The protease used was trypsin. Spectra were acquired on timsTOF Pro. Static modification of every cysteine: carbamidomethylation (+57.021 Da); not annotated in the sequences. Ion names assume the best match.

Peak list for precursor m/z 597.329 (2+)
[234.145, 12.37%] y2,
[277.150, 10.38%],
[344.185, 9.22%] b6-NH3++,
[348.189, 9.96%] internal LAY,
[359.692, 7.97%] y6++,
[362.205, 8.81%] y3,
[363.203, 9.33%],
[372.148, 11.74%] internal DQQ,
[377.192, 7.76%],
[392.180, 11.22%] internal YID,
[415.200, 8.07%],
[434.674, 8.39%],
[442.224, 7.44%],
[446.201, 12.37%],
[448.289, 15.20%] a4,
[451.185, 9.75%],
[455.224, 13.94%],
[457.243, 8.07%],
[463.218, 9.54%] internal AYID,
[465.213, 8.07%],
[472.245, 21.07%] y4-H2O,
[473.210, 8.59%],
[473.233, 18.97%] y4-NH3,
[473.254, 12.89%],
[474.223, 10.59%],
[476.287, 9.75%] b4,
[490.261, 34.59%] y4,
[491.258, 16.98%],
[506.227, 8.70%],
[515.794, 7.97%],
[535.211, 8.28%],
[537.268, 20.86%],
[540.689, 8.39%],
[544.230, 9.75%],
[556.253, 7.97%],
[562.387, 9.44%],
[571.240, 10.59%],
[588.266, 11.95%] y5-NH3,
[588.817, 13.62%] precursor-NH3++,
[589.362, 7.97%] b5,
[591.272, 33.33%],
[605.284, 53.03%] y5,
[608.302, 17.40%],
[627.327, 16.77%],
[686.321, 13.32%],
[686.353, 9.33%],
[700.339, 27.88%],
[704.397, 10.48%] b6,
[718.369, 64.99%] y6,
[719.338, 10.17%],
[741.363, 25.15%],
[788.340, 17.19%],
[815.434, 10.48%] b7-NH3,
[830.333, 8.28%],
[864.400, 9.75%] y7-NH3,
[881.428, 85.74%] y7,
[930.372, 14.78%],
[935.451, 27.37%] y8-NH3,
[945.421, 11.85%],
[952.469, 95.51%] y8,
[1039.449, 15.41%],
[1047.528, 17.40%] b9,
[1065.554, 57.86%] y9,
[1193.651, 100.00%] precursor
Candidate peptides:
* KLAYIDQQSK, 99%
Bonds covered: 9 of 9
Measured neutral mass: 1192.643 Da